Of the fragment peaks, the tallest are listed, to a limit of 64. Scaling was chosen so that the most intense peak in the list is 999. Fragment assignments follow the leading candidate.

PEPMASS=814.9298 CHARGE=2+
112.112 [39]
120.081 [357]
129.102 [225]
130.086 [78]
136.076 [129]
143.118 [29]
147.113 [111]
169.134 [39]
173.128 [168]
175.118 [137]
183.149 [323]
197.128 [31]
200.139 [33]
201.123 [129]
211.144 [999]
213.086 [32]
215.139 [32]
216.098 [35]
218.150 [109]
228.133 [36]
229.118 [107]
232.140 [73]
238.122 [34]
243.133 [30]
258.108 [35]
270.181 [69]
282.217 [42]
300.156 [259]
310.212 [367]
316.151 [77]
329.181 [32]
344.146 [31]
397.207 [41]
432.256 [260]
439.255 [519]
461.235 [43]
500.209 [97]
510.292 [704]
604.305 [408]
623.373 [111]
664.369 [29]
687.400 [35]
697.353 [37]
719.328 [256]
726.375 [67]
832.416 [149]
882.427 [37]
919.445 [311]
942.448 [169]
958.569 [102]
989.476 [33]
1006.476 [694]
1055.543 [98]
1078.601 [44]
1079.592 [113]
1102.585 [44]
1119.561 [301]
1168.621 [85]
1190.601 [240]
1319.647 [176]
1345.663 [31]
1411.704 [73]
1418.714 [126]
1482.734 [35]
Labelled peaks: 112.112: a1 | 173.128: LS-CO internal | 175.118: y1 | 183.149: a2 | 201.123: LS internal | 211.144: b2 | 229.118: VE internal | 232.140: y2 | 282.217: a3 | 300.156: AVE internal | 310.212: b3 | 316.151: SLD internal | 432.256: y4 | 439.255: b4 | 510.292: b5 | 604.305: y6 | 623.373: b6 | 719.328: y7 | 832.416: y8 | 919.445: y9 | 1006.476: y10 | 1119.561: y11 | 1190.601: y12 | 1319.647: y13 | 1418.714: y14
Top hit: (+26)-LAVEALSSLDGDLSGR - 0.90
Theoretical neutral mass: 1627.8417 Da | Precursor mass error: +2.0 ppm | Matched intensity: 72% | Bonds covered: 12 of 15 | Protein's organism: Mus musculus | Neutral mass: 1627.845 Da | Order not shown by the fragments: L1-A2, G11-D12, L13-S14

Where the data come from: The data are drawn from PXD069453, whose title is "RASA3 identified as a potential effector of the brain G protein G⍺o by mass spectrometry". Sample species: Mus musculus. Conditions of this sample: material: whole brain lysate immunoprecipitate; treatment: anti-Gαo IP, GDP; dose: 100 µM nucleotide; extract: gel plug in-gel tryptic digest. The protein sample was treated with trypsin for digestion. These are HCD spectra acquired on Q Exactive Plus.